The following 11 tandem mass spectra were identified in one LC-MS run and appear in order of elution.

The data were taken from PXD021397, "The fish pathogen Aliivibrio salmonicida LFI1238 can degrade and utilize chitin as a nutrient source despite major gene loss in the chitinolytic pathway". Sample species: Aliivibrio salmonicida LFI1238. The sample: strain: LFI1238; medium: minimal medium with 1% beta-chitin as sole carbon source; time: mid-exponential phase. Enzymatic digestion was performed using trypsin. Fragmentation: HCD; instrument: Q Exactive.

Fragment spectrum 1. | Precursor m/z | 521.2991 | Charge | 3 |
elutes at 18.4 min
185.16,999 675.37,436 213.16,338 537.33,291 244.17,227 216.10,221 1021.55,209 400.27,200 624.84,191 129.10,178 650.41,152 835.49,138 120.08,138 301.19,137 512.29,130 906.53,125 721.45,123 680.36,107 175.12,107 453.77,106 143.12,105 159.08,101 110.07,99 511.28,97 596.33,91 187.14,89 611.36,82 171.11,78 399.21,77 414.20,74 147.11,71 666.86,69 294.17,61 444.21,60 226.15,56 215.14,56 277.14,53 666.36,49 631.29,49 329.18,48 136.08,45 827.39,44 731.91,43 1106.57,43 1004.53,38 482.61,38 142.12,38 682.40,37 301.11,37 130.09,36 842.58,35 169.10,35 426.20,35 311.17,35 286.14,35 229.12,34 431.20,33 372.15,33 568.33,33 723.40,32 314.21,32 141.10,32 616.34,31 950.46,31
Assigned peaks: y1 (147.11); y2 (244.17); y3 (400.27); y4 (537.33); y5 (650.41); y6 (721.45); y7 (835.49); y8 (906.53); y8²⁺ (453.77); y9 (1021.55); y9²⁺ (511.28); y11²⁺ (596.33); y12²⁺ (624.84); y13²⁺ (675.37); y14²⁺ (731.91); b2 (213.16); b3 (314.21); y1-H2O (129.10); y1-NH3 (130.09); y2-H2O (226.15); y9-NH3 (1004.53); y12-NH3²⁺ (616.34); y13-H2O²⁺ (666.36); y13-NH3²⁺ (666.86); y14-NH3²⁺ (723.40); a2 (185.16); int GI-CO (143.12); int TG (159.08); int GI (171.11); int LT-CO (187.14); int LT (215.14); int TGG (216.10); int ID (229.12); int GID (286.14); int HR (294.17); int DAN (301.11); int LTGG (329.18); int DANA (372.15); int IDAN (414.20); immonium H (110.07)
Proposed sequence: VLTGGIDANALHRPK, 99%
Formula: C68H116N22O20 | Precursor mass error: +1.2 ppm | Cleavages seen: 13 of 14 | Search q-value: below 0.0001

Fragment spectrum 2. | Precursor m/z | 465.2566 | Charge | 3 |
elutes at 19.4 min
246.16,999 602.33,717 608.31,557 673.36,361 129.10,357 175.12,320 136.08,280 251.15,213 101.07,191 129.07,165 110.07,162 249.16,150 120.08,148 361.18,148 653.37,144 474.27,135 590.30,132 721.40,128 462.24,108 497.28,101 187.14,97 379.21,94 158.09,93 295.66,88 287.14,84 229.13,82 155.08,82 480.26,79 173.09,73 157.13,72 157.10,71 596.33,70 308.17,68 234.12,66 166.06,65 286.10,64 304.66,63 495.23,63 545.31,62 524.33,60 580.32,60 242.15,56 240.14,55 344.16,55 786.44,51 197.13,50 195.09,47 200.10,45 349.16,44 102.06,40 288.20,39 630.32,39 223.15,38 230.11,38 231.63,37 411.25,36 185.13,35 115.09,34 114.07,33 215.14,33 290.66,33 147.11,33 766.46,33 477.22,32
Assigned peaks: y1 (175.12); y2 (246.16); y3 (361.18); y4 (474.27); y5 (545.31); y6 (602.33); y7 (673.36); y8 (786.44); b2 (251.15); b3 (308.17); b4 (379.21); b5 (480.26); b6 (608.31); b6²⁺ (304.66); b7 (721.40); y1-NH3 (158.09); y2-NH3 (229.13); y3-NH3 (344.16); b5-H2O (462.24); b5-H2O²⁺ (231.63); b6-H2O (590.30); b6-H2O²⁺ (295.66); a2 (223.15); a6 (580.32); int GA (129.07); int AT-H2O (155.08); int IA-CO (157.13); int AT (173.09); int IA (185.13); int HG (195.09); int AGA (200.10); int TQ (230.11); int QI (242.15); immonium Q (101.07); immonium H (110.07)
Proposed sequence: IHGATQIAGAIDAR, 99%
Formula: C59H100N20O19 | Precursor mass error: +0.4 ppm | Cleavages seen: 12 of 13 | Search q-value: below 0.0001

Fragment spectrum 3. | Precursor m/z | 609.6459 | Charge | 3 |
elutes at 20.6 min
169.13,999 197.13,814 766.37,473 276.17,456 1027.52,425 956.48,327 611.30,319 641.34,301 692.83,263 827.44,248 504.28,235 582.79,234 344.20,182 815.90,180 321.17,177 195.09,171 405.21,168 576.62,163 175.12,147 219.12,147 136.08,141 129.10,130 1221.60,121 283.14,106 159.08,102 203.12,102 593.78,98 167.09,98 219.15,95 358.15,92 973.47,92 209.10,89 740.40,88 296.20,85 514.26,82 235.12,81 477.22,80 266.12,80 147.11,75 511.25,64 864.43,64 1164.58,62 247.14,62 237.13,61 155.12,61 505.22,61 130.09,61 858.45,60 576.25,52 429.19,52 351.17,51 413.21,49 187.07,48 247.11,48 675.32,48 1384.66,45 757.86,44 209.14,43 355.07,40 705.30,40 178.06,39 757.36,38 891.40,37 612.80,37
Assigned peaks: y1 (175.12); y2 (276.17); y3 (405.21); y4 (504.28); y5 (641.34); y5²⁺ (321.17); y6 (740.40); y7 (827.44); y8 (956.48); y9 (1027.52); y9²⁺ (514.26); y10 (1164.58); y10²⁺ (582.79); y11 (1221.60); y11²⁺ (611.30); y12 (1384.66); y12²⁺ (692.83); y13²⁺ (766.37); y13³⁺ (511.25); y14²⁺ (815.90); y15²⁺ (864.43); y15³⁺ (576.62); b2 (197.13); b3 (296.20); y13-H2O²⁺ (757.36); a2 (169.13); int GH-CO (167.09); int GH (195.09); int HA (209.10); int VH-CO (209.14); int VF-CO (219.15); int VH (237.13); int VF (247.14); int GHA (266.12); int PVF (344.20); int YGH (358.15); int YGHA (429.19); int FYGH (505.22); immonium Y (136.08); y13-H2O²⁺ M+1 (757.86)
Proposed sequence: VPVFYGHAESVHVETR, 99%
Formula: C83H123N23O24 | Precursor mass error: +2.6 ppm | Cleavages seen: 15 of 15 | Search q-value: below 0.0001

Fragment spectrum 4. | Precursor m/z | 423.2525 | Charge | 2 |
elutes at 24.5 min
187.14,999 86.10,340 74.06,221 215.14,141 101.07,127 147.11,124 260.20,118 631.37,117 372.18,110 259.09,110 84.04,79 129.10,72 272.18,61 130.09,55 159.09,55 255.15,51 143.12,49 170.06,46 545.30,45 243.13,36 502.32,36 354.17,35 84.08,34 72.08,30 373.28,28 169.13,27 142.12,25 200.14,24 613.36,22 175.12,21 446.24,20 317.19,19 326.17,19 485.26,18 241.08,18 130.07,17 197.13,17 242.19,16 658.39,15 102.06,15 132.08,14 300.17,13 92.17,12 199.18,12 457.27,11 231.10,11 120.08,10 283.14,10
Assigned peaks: y1 (147.11); y2 (260.20); y3 (373.28); y4 (502.32); y5 (631.37); b2 (215.14); y1-H2O (129.10); y1-NH3 (130.09); y2-H2O (242.19); y5-H2O (613.36); b2-H2O (197.13); b3-H2O (326.17); a1 (74.06); a2 (187.14); int EE-CO (231.10); int EE-H2O (241.08); int LE (243.13); int EE (259.09); int LEE-H2O (354.17); int LEE (372.18); int LEEI (485.26); immonium E-H2O (84.04); immonium K-NH3 (84.08); immonium L/I (86.10); immonium E (102.06)
Proposed sequence: TLEEIIK, 99%
Formula: C38H68N8O13 | Precursor mass error: -0.2 ppm | Cleavages seen: 5 of 6 | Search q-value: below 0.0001
Apparently also in the isolation window: WLVEAAR (2+, m/z 422.74): y1 (175.12); b2 (300.17); y3 (317.19); y4 (446.24); y5 (545.30); y6 (658.39)

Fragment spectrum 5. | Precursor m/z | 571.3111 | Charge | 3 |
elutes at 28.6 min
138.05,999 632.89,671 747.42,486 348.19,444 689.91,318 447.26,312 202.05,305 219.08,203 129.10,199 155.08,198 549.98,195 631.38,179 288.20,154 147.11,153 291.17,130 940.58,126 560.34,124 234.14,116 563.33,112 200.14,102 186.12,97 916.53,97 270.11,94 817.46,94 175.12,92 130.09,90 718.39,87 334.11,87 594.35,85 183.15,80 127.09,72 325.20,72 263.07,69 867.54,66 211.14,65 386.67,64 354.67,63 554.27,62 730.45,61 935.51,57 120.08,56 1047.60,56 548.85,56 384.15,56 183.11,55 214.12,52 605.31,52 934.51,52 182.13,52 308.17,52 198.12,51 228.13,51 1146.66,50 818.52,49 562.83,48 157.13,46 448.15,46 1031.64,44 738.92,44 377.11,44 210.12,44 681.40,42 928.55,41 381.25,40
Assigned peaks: y1 (147.11); y2 (234.14); y3 (291.17); y4 (348.19); y5 (447.26); y6 (560.34); y7 (631.38); y8 (730.45); y10 (940.58); y11²⁺ (548.85); y13²⁺ (632.89); y14²⁺ (689.91); y15²⁺ (747.42); b2 (219.08); b3 (334.11); b4 (448.15); b7²⁺ (386.67); y1-H2O (129.10); y1-NH3 (130.09); y14-NH3²⁺ (681.40); y15-NH3²⁺ (738.92); b2-CH4SO (155.08); b3-CH4SO (270.11); b4-CH4SO (384.15); parent-CH4SO³⁺ (549.98); int PL-CO (183.15); int PL (211.14); int VGG (214.12); int M(+15.99)D (263.07); int PAR (325.20); int M(+15.99)DN (377.11); int PLVA (381.25)
Proposed sequence: AM(+15.99)DNPARPLVAIVGGSK, 99%
Formula: C73H126N22O23S | Precursor mass error: +1.6 ppm | Cleavages seen: 13 of 16 | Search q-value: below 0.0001

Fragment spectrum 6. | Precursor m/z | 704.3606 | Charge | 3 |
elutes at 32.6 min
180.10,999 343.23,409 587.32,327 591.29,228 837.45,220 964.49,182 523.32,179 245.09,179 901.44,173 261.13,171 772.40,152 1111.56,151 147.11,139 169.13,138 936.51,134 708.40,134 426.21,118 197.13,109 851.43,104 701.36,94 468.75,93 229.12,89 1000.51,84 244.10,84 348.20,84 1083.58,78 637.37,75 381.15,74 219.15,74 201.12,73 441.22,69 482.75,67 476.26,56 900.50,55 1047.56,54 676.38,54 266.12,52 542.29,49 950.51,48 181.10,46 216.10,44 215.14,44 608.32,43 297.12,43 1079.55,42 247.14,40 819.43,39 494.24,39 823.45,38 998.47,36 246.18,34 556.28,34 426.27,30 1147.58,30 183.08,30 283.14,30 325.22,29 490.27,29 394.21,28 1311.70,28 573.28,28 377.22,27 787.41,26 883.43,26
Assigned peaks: y1 (147.11); y2 (246.18); y3 (343.23); y4 (490.27); y5 (587.32); y6 (701.36); y7 (772.40); y8 (901.44); y9 (1000.51); y10 (1147.58); b2 (261.13); b5 (608.32); b7²⁺ (426.21); b8 (964.49); b8²⁺ (482.75); b9 (1111.56); b9²⁺ (556.28); y3-H2O (325.22); y4-CH4SO (426.27); y5-CH4SO (523.32); y6-CH4SO (637.37); y7-CH4SO (708.40); y8-CH4SO (837.45); y8-H2O (883.43); y9-CH4SO (936.51); y10-CH4SO (1083.58); y12-CH4SO (1311.70); b2-CH4SO (197.13); b7-CH4SO (787.41); b8-CH4SO (900.50); b9-CH4SO (1047.56); int PLH (348.20); int HQD (381.15); int PM(+15.99)PV (441.22); int PLHQ (476.26); int LHQD (494.24); int PLHQD (591.29)
Proposed sequence: LM(+15.99)PLHQDLFVEANPM(+15.99)PVK, 99%
Formula: C95H151N23O27S2 | Precursor mass error: +0.4 ppm | Cleavages seen: 13 of 17 | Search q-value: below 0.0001

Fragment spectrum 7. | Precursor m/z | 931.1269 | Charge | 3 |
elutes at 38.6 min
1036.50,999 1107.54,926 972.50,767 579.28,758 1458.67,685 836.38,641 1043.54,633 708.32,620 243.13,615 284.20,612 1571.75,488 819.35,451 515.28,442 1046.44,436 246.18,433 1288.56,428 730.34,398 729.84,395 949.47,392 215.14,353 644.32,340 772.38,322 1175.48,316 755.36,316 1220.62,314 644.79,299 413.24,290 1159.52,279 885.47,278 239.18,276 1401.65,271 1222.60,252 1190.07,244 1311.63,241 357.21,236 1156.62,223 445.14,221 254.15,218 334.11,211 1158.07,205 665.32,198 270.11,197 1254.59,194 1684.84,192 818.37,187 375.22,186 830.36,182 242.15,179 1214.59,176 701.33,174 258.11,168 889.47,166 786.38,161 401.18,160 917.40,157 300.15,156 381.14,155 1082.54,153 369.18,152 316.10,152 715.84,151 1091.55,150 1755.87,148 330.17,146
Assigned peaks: y2 (246.18); y3 (375.22); y5 (579.28); y6 (708.32); y7 (836.38); y8 (949.47); y9 (1036.50); y10 (1107.54); y11 (1220.62); y21²⁺ (1190.07); y22²⁺ (1254.59); b3 (284.20); b4 (413.24); b11 (1214.59); b12²⁺ (665.32); b13 (1458.67); b13²⁺ (729.84); b14 (1571.75); b14²⁺ (786.38); b15 (1684.84); b16 (1755.87); y3-H2O (357.21); y5-CH4SO (515.28); y6-CH4SO (644.32); y7-CH4SO (772.38); y7-H2O (818.37); y7-NH3 (819.35); y8-CH4SO (885.47); y10-CH4SO (1043.54); y11-CH4SO (1156.62); y17-H2O²⁺ (972.50); y21-CH4SO²⁺ (1158.07); y22-CH4SO²⁺ (1222.60); int IE-CO (215.14); int LQ (242.15); int IE (243.13); int QE (258.11); int EGM(+15.99)-H2O (316.10); int IES (330.17); int EGM(+15.99) (334.11); int ERD (401.18); b13²⁺ M+1 (730.34)
Proposed sequence: AVIESENSVERDELLASLQEGM(+15.99)EVK, 99%
Formula: C116H195N31O46S | Precursor mass error: -0.2 ppm | Cleavages seen: 14 of 24 | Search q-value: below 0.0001

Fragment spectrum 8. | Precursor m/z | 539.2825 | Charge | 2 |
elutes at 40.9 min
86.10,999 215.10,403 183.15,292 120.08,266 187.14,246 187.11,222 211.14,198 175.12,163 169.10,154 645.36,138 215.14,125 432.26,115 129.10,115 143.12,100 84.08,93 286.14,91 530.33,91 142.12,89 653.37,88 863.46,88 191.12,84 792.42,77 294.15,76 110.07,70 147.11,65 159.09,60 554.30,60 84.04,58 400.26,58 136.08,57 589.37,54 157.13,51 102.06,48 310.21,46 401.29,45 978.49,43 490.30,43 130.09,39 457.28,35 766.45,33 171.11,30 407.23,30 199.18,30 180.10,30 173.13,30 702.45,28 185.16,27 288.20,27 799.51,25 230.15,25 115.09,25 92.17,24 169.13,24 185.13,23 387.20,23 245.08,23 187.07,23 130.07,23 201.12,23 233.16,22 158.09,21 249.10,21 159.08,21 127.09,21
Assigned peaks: y1 (175.12); y2 (288.20); y3 (401.29); y4 (530.33); y5 (645.36); y6 (792.42); y7 (863.46); y8 (978.49); b2 (215.10); b3 (286.14); y1-NH3 (158.09); a2 (187.11); int DA-CO (159.08); int DA (187.07); int DE (245.08); immonium E-H2O (84.04); immonium L/I (86.10); immonium E (102.06); immonium F (120.08)
Proposed sequence: VDAFDELIR, 99%
Formula: C48H76N12O16 | Precursor mass error: +0.2 ppm | Cleavages seen: 8 of 8 | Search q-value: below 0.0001

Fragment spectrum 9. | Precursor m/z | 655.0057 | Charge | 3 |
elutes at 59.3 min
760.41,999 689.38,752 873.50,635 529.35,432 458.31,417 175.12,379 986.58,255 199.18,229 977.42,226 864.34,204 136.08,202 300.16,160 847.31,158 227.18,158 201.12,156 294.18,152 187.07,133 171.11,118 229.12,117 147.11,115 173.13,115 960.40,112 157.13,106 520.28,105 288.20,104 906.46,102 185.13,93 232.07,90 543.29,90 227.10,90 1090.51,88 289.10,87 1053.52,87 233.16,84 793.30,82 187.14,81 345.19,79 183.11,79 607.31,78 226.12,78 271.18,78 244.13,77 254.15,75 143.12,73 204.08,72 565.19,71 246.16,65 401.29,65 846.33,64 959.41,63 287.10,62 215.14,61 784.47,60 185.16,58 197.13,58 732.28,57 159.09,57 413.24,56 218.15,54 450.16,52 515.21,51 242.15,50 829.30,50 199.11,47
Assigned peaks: y1 (175.12); y2 (288.20); y3 (401.29); y4 (458.31); y5 (529.35); y6 (689.38); y6²⁺ (345.19); y7 (760.41); y8 (873.50); y9 (986.58); b2 (229.12); b5 (515.21); b7 (793.30); b8 (864.34); b9 (977.42); b10 (1090.51); y2-NH3 (271.18); b8-H2O (846.33); b8-NH3 (847.31); b9-H2O (959.41); b9-NH3 (960.40); a2 (201.12); int GL-CO (143.12); int AI-CO (157.13); int GL (171.11); int AI (185.13); int DA (187.07); int II-CO (199.18); int AC(+57.02)-CO (204.08); int II (227.18); int AC(+57.02) (232.07); int AGL (242.15); int DGN (287.10); int C(+57.02)AG (289.10); int DAI (300.16); int DAII (413.24); int DGNY (450.16); immonium Y (136.08)
Proposed sequence: LDDGNYDAIILAC(+57.02)AGLIR, 99%
Formula: C85H139N23O28S | Precursor mass error: +3.7 ppm | Cleavages seen: 13 of 17 | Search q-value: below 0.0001

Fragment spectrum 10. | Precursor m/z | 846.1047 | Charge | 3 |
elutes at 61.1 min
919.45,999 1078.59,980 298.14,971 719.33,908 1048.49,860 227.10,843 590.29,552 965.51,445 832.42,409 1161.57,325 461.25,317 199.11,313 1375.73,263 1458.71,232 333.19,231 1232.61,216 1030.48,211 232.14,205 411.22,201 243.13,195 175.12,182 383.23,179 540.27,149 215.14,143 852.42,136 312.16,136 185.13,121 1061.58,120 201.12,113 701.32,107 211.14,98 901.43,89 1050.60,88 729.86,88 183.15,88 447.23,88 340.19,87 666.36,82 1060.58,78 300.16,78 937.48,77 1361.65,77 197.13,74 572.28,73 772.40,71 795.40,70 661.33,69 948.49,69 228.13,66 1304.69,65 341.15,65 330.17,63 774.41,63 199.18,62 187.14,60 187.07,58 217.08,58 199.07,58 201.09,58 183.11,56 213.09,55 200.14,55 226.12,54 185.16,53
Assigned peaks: y1 (175.12); y2 (232.14); y3 (333.19); y4 (461.25); y5 (590.29); y6 (719.33); y7 (832.42); y8 (919.45); y9 (1048.49); y10 (1161.57); y11 (1232.61); y12 (1361.65); y13 (1458.71); y13²⁺ (729.86); b5 (666.36); b6 (795.40); b7 (852.42); b8 (965.51); b9 (1078.59); b11 (1304.69); b12 (1375.73); y5-H2O (572.28); y6-H2O (701.32); y8-H2O (901.43); y9-H2O (1030.48); b8-NH3 (948.49); b9-H2O (1060.58); b9-NH3 (1061.58); a9 (1050.60); int SI-H2O (183.11); int LP-CO (183.15); int AI (185.13); int EG (187.07); int ES-H2O (199.07); int PE-CO (199.11); int NL-CO (200.14); int EA (201.09); int SI (201.12); int LP (211.14); int LE-CO (215.14); int ES (217.08); int PE (227.10); int NL (228.13); int LE (243.13); int PEA (298.14); int LEG (300.16); int IES-H2O (312.16); int IES (330.17); int LPE (340.19); int LPEA (411.22); int PEAIE (540.27)
Proposed sequence: KYFNLEGLLPEAIESIEEQTGR, 99%
Formula: C113H178N28O38 | Precursor mass error: +2.6 ppm | Cleavages seen: 17 of 21 | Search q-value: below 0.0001

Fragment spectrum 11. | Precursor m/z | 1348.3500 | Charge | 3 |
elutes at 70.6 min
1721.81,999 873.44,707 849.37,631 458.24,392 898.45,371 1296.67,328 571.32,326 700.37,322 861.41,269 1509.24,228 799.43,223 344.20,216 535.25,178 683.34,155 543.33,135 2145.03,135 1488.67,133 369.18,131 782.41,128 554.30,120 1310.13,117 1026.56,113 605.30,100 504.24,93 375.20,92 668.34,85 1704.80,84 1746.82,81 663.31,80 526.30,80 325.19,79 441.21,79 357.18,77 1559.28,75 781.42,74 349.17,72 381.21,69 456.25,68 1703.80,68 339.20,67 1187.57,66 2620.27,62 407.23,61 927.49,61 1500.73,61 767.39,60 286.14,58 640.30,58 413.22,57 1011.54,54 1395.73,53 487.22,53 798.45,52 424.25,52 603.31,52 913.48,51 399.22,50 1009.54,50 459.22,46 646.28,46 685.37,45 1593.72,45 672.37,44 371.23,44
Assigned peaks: y3 (349.17); y4 (535.25); y5 (663.31); y7 (873.44); y14 (1721.81); y14²⁺ (861.41); y23²⁺ (1310.13); y27²⁺ (1509.24); b3 (325.19); b4 (424.25); b5 (571.32); b6 (685.37); b7 (798.45); b8 (927.49); b9 (1026.56); y5-NH3 (646.28); y14-H2O (1703.80); y14-NH3 (1704.80); y27-NH3²⁺ (1500.73); b4-NH3 (407.23); b5-NH3 (554.30); b6-NH3 (668.34); b7-NH3 (781.42); b9-NH3 (1009.54); a5 (543.33); int PTS (286.14); int PLQ (339.20); int PVF (344.20); int NLE (357.18); int PGVD (369.18); int FNL (375.20); int PTSL (399.22); int NLEV (456.25); int PVFN (458.24); int FNLE (504.24); int PVFNLE (700.37)
Proposed sequence: NIPVFNLEVPTSLPGVDTSILDPRDTYTDPLQWDSK, 90%
Formula: C182H280N44O60 | Precursor mass error: +1.7 ppm | Cleavages seen: 13 of 35 | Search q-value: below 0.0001